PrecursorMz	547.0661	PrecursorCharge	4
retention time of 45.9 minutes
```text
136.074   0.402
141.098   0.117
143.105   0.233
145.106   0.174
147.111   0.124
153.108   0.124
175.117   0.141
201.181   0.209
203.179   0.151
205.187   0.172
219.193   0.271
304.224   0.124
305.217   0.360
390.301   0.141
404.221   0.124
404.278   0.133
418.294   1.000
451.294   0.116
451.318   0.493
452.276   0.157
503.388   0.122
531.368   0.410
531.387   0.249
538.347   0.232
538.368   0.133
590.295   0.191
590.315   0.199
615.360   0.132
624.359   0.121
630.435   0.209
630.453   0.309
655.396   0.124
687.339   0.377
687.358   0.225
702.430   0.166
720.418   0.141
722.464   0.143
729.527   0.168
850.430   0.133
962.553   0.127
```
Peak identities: 418.294 b_1, 451.318 y_1, 538.347 y_2, 722.464 y_4, 390.301 a_1, 720.418 b_4, 962.553 b_6
Top hit: (+304.21)-LQSSLESEVSVLASK(+304.21) (confidence 0.90)
Mods: an iTRAQ 8-plex tag on the N-terminus and an iTRAQ 8-plex tag on K15; Chemical formula: C81[13C]14H165N23[15N]2O32; Precursor error: -5.0 ppm; Share of listed intensity explained: 26%; Bond coverage: 6 of 14; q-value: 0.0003; From protein: Retinoic acid induced 14 (RAI14, A0ABI7Y6W0); Residues: 798-812

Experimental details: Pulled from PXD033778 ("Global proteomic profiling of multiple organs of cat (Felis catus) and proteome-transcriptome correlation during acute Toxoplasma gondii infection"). Source organism: Felis catus. Experimental condition: time: 7 days post-infection. Digestion was done with trypsin. Which instrument? TripleTOF 5600.